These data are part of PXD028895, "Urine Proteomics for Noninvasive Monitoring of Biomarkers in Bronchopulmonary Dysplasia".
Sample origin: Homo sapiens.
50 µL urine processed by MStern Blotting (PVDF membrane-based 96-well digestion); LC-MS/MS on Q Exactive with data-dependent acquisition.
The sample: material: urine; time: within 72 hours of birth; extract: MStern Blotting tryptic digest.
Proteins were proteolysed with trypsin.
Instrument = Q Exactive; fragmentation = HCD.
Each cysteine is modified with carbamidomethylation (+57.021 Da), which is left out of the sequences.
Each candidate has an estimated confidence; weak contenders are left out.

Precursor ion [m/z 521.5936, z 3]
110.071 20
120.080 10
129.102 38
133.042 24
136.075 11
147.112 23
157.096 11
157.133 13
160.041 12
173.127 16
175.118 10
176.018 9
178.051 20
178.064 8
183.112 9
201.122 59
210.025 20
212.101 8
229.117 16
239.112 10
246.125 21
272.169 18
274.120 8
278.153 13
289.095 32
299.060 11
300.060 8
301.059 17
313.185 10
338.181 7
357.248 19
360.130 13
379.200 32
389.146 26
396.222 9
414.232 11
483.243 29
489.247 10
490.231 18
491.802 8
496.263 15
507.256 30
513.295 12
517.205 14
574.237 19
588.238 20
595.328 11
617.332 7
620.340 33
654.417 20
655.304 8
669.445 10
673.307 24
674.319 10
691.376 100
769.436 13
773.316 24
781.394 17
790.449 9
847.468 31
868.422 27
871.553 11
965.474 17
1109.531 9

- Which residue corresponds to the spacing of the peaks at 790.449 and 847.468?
  The difference is 57.019, which corresponds to glycine (G), residue mass 57.021.

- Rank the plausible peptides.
  1. DLCQAQGVALQTMK	secure, 99%

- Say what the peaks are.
  129.102 → y1-18
133.042 → imm(C(cam))
147.112 → y1
201.122 → a2
229.117 → b2
278.153 → y2
313.185 → int. ALQ
360.130 → int. CQA
379.200 → y3
389.146 → b3
414.232 → int. ALQT
489.247 → y4-18
490.231 → y4-17
507.256 → y4
517.205 → b4
588.238 → b5
620.340 → y5
691.376 → y6
773.316 → b7
790.449 → y7
847.468 → y8

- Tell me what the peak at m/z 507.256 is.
  Assignment for m/z 507.256: y4, i.e. the last 4 residues (QTMK), charge 1+.

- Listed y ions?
  y1, y2, y3, y4, y5, y6, y7 and y8.